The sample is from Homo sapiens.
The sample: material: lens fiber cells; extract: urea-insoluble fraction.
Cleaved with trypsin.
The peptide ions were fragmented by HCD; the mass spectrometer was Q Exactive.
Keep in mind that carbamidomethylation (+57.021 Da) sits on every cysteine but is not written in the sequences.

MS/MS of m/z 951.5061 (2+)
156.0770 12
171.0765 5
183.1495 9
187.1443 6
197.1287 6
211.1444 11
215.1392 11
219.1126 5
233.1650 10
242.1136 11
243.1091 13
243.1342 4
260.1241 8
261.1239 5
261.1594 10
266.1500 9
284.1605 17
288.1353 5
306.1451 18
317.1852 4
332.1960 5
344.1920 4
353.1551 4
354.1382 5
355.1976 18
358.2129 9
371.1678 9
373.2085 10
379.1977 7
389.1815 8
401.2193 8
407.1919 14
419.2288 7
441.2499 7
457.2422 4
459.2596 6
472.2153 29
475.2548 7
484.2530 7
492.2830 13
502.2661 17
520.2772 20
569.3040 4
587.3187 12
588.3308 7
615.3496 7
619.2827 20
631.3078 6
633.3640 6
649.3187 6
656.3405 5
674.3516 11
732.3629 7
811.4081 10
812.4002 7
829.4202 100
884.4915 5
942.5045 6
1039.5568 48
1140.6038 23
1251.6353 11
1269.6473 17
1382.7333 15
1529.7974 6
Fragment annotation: [(156.0770, "y1"), (243.1091, "y2"), (371.1678, "y3"), (472.2153, "y4"), (619.2827, "y5"), (732.3629, "y6"), (829.4202, "y7"), (942.5045, "y8"), (1039.5568, "y9"), (1140.6038, "y10"), (1269.6473, "y11"), (1382.7333, "y12"), (1529.7974, "y13"), (215.1392, "b2"), (373.2085, "b4"), (520.2772, "b5"), (633.3640, "b6"), (353.1551, "y3-H2O"), (354.1382, "y3-NH3"), (811.4081, "y7-H2O"), (812.4002, "y7-NH3"), (1251.6353, "y11-H2O"), (197.1287, "b2-H2O"), (284.1605, "b3-H2O"), (355.1976, "b4-H2O"), (502.2661, "b5-H2O"), (615.3496, "b6-H2O"), (187.1443, "a2"), (492.2830, "a5"), (183.1495, "internal-PI-CO"), (211.1444, "internal-PI"), (219.1126, "internal-AF"), (233.1650, "internal-FI-CO"), (242.1136, "internal-TSA-H2O"), (243.1342, "internal-IE"), (260.1241, "internal-TSA"), (261.1594, "internal-FI"), (288.1353, "internal-SAF-H2O"), (306.1451, "internal-SAF"), (332.1960, "internal-AFI"), (358.2129, "internal-PLF"), (407.1919, "internal-TSAF"), (419.2288, "internal-SAFI"), (459.2596, "internal-PLFT"), (587.3187, "internal-PLFTQ"), (674.3516, "internal-PLFTQS")]
Putative IDs:
1. LTSAFIETPIPLFTQSH	almost certain, 99%
Formula: C89H136N20O26; Explained intensity: 85%; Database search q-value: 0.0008; Organism: Homo sapiens; Precursor neutral mass: 1900.998 Da; Specificity: one end was not made by the enzyme; Order taken from the database: L1-T2, S3-A4